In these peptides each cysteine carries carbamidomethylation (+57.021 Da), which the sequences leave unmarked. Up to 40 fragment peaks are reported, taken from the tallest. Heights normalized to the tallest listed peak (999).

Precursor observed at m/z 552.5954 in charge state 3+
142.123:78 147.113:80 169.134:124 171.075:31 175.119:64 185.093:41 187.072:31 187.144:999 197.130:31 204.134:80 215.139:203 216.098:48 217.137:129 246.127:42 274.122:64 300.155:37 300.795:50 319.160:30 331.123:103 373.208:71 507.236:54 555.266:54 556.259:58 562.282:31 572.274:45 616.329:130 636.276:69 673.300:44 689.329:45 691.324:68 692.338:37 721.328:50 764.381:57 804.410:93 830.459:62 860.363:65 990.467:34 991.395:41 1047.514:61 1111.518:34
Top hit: TITNDPSYKENAM[Oxidation]R
Reliability: fairly high
PTMs: oxidation on M13
Chemical formula: C68H110N20O26S
Precursor mass error: +1.4 ppm
Share of listed intensity explained: 52%
Cleavages seen: 6 of 13
Residues the ladder does not order: T1-I2, T3-D5, P6-Y8, N11-M13
Fragment annotation: 187.144 -> a2, 215.139 -> b2, 331.123 -> int. TND, 636.276 -> y5, 175.119 -> y1, 556.259 -> y9 2+, 764.381 -> y6, 507.236 -> y4, 721.328 -> y12 2+, 216.098 -> int. TN, 185.093 -> int. PS, 1111.518 -> y9, 197.130 -> b2-H2O

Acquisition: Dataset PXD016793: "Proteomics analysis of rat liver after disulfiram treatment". Sample source (organism): Rattus norvegicus. Experimental condition: strain: Sprague-Dawley; material: liver; treatment: none (standard diet alone); dose: 0 mg/kg body weight; medium: standard diet; time: 12 weeks. The protein sample was treated with trypsin for digestion. Setup: Q Exactive, HCD.